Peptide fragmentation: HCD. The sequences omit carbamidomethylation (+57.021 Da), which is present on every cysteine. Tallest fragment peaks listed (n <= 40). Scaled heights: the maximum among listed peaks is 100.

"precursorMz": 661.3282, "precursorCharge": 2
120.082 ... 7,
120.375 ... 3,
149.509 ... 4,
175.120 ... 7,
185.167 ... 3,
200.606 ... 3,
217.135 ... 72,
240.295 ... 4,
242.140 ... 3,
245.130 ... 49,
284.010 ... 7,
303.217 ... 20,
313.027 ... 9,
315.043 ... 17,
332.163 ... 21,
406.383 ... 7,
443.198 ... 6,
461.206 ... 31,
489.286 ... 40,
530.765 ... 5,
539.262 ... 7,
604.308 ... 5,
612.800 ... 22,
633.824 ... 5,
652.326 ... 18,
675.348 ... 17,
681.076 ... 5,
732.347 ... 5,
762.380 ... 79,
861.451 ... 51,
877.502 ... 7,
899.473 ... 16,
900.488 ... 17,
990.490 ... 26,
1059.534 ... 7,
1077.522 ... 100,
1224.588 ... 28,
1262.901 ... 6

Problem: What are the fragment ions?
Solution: {"1077.52": "y10", "762.38": "y7", "217.14": "a2", "861.45": "y8", "245.13": "b2", "489.29": "y4", "461.21": "b4", "1224.59": "y11", "990.49": "y9", "612.80": "y11(2+)", "332.16": "b3", "303.22": "y2", "652.33": "precursor-18(2+)", "675.35": "y6", "175.12": "y1", "120.08": "immonium F", "539.26": "y10(2+)", "443.20": "b4-18", "604.31": "y5"}

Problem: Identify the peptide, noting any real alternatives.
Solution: PFSEVSADGEKR
Probability correct: 99%

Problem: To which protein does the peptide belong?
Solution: DENN domain-containing protein 10 (DENND10, Q8TCE6), residues 314 to 325 (not unique: other genes encoding it, 1).